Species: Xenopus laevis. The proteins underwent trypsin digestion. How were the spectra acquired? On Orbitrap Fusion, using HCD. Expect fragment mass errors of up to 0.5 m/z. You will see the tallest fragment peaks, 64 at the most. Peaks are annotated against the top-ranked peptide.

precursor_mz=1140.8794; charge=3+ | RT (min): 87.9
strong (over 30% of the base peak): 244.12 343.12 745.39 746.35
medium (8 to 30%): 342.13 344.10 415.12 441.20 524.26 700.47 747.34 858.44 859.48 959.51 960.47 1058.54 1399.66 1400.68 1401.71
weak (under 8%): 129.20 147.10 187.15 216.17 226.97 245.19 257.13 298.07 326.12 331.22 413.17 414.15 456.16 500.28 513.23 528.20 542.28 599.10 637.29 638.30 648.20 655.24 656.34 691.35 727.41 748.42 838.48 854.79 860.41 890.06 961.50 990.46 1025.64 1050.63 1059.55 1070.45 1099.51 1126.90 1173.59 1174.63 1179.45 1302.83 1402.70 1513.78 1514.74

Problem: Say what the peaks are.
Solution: 147.10 y1, 331.22 y3, 648.20 y6, 745.39 y7, 858.44 y8, 959.51 y9, 1058.54 y10, 1173.59 y11, 1399.66 y13, 700.47 y13²⁺, 1513.78 y14, 244.12 b2, 343.12 b3, 456.16 b4, 513.23 b5, 838.48 b8, 727.41 y7-H2O, 746.35 y7 M+1, 960.47 y9 M+1, 1059.55 y10 M+1, 1400.68 y13 M+1

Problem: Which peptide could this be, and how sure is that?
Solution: GWVLGPNNNYSFSSQQQNPEDVTIPSTELAK
Assignment confidence: confident
Alternatives: none close

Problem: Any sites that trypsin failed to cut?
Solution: Zero.

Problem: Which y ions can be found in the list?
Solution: y1, y3, y6, y7, y8, y9, y10, y11, y13 and y14.

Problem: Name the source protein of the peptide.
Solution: 26S proteasome non-ATPase regulatory subunit 8 (psmd8.S, A0A8J0TRB8), residues 267 to 297 (other genes whose proteins hold it: 6).